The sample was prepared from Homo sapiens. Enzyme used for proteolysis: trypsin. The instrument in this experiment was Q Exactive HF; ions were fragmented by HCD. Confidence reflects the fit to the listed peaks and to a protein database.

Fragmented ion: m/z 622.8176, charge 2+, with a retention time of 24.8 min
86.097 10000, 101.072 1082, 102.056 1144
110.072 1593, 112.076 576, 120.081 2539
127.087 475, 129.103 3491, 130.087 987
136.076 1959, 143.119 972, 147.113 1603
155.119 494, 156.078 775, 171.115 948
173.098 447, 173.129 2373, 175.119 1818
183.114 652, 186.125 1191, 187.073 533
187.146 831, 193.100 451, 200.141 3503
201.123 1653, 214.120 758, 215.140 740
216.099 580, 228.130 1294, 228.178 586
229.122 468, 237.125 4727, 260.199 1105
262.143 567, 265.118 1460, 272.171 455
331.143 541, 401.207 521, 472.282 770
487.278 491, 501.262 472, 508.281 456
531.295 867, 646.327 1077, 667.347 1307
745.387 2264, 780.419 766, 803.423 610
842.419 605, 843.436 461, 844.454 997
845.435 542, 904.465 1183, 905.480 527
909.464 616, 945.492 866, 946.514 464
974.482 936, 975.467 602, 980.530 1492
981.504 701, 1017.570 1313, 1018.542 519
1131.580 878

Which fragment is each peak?
ion	m/z
immonium L/I	86.10
immonium Q	101.07
immonium E	102.06
immonium F	120.08
y_1-H2O	129.10
y_1-NH3	130.09
immonium Y	136.08
y_1	147.11
a_2	237.13
b_2	265.12
y_6	667.35
y_7	780.42
y_8	909.46

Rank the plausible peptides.
TYAEISQAFSK 0.99

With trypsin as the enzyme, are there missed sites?
No.

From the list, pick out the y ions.
y1, y6, y7 and y8.

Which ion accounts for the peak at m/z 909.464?
m/z: 909.464 | Ion: y_8 | Description: the last 8 residues (EISQAFSK), charge 1+

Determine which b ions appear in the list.
b2.